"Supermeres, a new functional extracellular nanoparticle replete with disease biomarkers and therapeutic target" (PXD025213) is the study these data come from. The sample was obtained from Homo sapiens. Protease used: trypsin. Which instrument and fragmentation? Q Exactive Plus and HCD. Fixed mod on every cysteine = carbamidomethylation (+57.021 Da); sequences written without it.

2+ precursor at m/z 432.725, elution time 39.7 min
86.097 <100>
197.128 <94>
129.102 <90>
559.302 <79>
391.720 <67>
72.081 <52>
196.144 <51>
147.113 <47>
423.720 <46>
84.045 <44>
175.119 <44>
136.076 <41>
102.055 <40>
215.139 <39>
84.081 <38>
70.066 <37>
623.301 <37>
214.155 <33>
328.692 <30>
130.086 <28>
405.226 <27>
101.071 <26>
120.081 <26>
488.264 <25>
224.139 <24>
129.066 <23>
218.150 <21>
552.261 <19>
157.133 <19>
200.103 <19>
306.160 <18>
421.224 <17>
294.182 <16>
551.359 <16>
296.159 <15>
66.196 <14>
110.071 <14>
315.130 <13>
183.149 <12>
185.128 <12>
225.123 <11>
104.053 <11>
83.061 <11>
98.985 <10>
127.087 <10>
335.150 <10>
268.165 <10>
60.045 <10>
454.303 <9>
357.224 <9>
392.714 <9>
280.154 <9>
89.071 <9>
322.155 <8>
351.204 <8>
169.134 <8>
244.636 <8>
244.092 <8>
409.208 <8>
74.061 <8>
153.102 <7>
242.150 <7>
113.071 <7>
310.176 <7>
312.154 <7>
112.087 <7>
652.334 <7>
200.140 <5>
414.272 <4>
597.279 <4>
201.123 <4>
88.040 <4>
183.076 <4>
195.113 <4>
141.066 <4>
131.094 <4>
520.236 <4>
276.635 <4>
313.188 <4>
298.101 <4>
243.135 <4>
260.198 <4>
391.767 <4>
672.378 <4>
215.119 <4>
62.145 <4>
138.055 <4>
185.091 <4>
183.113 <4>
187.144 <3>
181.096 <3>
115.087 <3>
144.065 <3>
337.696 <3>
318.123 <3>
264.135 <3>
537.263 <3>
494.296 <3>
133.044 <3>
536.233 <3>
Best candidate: QLAM[Oxidation]VMR
Confidence in the match: moderate
Other candidates: QLAMVM[Oxidation]R (very low)
Ion assignments (first sequence): 72.08: imm V | 84.05: imm Q-NH3 | 86.10: imm L/I | 101.07: a1 | 104.05: imm M | 112.09: imm R-NH3 | 175.12: y1 | 214.16: a2 | 224.14: b2-H2O | 225.12: b2-NH3 | 242.15: b2 | 244.64: y4-CH4SO^2 | 276.64: y4^2 | 280.15: y5-CH4SO^2 | 296.16: b3-NH3 | 306.16: y2 | 312.15: y5^2 | 313.19: b3 | 405.23: y3 | 423.72: precursor-H2O^2 | 488.26: y4-CH4SO | 552.26: y4 | 559.30: y5-CH4SO | 623.30: y5